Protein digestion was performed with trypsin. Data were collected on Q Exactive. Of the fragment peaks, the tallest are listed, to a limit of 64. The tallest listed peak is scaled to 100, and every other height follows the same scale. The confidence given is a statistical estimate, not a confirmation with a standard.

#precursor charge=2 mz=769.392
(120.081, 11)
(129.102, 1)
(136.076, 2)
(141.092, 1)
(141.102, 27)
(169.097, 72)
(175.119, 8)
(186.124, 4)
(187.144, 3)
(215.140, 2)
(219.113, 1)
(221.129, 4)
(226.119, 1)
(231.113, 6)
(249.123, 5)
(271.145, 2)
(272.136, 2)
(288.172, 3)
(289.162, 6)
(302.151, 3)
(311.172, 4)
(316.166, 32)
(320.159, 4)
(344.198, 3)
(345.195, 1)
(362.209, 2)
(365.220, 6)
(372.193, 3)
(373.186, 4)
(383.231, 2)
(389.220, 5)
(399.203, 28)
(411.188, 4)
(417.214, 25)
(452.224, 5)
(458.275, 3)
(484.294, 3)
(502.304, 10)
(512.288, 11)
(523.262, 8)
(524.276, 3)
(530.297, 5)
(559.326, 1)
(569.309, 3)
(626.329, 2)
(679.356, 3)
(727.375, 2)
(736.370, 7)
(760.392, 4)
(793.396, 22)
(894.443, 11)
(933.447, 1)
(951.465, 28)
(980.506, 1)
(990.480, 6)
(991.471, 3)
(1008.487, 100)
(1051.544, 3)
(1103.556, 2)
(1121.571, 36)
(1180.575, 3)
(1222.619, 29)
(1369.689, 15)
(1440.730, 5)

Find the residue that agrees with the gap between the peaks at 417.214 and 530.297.
Spacing 113.083 -> leucine or isoleucine (L/I), residue mass 113.084.

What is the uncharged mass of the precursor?
Multiplying (m/z − 1.00728) by 2 gives a neutral mass of 1536.769 Da.

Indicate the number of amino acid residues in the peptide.
It has 16 residues.

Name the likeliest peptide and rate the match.
* PAFTLGGTGGGVAYNR (prob. 99%)

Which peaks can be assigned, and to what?
imm(F): 120.081
imm(Y): 136.076
a2: 141.102
b2: 169.097
y1: 175.119
int(TL-CO): 187.144
int(TL): 215.140
int(AF): 219.113
int(FT-CO): 221.129
int(FT-H2O): 231.113
int(FT): 249.123
y2-NH3: 272.136
a3: 288.172
y2: 289.162
int(AFT-H2O): 302.151
b3: 316.166
int(AFT): 320.159
int(FTL-H2O): 344.198
int(FTL): 362.209
a4: 389.220
b4-H2O: 399.203
b4: 417.214
y3: 452.224
a5: 502.304
b5-H2O: 512.288
y4: 523.262
b5: 530.297
b6-H2O: 569.309
b7-H2O: 626.329
y6: 679.356
b8-H2O: 727.375
y7: 736.370
prec-H2O++: 760.392
y8: 793.396
y9: 894.443
y10-H2O: 933.447
y10: 951.465
y11-H2O: 990.480
y11: 1008.487
y12-H2O: 1103.556
y12: 1121.571
y13: 1222.619
y14: 1369.689
y15: 1440.730

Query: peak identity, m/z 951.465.
The peak at m/z 951.465 is y10: the last 10 residues (GTGGGVAYNR), charge 1+.